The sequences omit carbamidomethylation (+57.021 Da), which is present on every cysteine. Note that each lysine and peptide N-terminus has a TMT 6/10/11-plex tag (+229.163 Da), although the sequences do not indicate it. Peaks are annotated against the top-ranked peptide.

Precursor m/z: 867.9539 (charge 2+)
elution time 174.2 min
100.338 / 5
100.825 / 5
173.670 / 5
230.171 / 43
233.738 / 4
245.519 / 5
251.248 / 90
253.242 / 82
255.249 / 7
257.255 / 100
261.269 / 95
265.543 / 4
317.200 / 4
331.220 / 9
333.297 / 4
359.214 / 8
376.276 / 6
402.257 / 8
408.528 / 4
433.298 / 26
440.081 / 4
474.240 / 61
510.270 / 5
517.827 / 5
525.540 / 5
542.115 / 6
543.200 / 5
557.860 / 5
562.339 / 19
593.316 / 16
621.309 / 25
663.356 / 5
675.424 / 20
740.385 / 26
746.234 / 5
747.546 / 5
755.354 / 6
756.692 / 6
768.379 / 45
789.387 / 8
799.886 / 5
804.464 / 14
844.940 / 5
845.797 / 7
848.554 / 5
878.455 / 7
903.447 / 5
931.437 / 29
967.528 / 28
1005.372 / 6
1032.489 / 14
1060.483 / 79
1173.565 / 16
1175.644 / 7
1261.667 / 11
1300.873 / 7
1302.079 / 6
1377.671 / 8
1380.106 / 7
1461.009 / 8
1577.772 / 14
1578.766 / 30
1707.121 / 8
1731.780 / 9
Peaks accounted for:
* 376.276 = y1
* 433.298 = y2
* 562.339 = y3
* 675.424 = y4
* 804.464 = y5
* 967.528 = y6
* 1261.667 = y8
* 359.214 = b1
* 474.240 = b2
* 621.309 = b3
* 768.379 = b4
* 931.437 = b5
* 1060.483 = b6
* 1173.565 = b7
* 331.220 = a1
* 593.316 = a3
* 740.385 = a4
* 903.447 = a5
* 1032.489 = a6
* 230.171 = whole tag
Peptide candidates: {"EDFFYEIEGK": 0.99}
Mods: only the fixed ones
Formula: C76[13C]8H121N13[15N]2O24
Calculated monoisotopic mass: 1733.8918 Da
Intensity explained: 44%
Source protein: Translationally-controlled tumor protein homolog (TCTP, G9G141)
Position in protein: 25-34
Taxon: Mytilus galloprovincialis
Residues whose order the peaks leave open: none

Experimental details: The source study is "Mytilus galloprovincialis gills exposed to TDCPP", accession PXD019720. Source species: Mytilus galloprovincialis. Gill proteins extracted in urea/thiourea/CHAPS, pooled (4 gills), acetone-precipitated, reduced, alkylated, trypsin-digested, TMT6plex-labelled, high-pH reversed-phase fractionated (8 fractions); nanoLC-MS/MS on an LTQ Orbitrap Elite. Recorded for this sample: run type: fraction series; material: gills; mixed conditions: control, solvent control (acetone) and TDCPP 10 µg/L at 7 and 28 days; extract: high pH reversed-phase peptide fraction; fraction: fraction 3. Enzymatic digestion was performed using trypsin. The experiment used LTQ Orbitrap Elite as its mass spectrometer.